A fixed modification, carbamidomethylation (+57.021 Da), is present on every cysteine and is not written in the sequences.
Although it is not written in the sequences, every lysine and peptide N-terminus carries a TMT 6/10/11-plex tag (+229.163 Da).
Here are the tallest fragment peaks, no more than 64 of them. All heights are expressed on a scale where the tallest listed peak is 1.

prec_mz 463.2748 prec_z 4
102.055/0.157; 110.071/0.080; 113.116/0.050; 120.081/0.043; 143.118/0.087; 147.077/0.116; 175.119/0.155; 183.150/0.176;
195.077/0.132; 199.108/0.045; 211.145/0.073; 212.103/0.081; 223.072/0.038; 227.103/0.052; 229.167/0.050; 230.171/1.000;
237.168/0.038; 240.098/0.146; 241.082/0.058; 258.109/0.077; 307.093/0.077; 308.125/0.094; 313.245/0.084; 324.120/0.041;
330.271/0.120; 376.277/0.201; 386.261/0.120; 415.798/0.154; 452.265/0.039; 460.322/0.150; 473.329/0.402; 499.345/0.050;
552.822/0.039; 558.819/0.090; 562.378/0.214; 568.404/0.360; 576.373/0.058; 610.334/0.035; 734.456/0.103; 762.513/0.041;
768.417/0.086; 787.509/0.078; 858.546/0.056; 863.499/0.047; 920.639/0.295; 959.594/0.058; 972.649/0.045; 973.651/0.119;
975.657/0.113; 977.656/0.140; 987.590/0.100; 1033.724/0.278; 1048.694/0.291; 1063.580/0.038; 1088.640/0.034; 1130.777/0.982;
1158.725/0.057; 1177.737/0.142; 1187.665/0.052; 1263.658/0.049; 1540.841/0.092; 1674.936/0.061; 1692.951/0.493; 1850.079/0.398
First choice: KAEAEEAMKR 90%
Elemental formula: C71[13C]12H143N18[15N]3O23S
Protein match: Laminin subunit gamma-2 (LAMC2, Q13753)
Observed mass: 1849.070 Da
Ions assigned: 102.055 = Imm-E, 175.119 = y1, 230.171 = intact tag, 558.819 = b6++, 734.456 = y4, 787.509 = b3, 858.546 = b4, 863.499 = y5, 959.594 = a5, 987.590 = b5, 1063.580 = y7, 1187.665 = b7, 1263.658 = y9, 1850.079 = p

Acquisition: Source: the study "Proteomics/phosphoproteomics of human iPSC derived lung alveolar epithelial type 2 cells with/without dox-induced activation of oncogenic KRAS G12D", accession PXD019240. The sample comes from Homo sapiens. The digest was prepared with trypsin. Analysis was carried out on Q Exactive HF-X. Where isotope peaks gave a fragment's charge, it was converted to its singly charged m/z.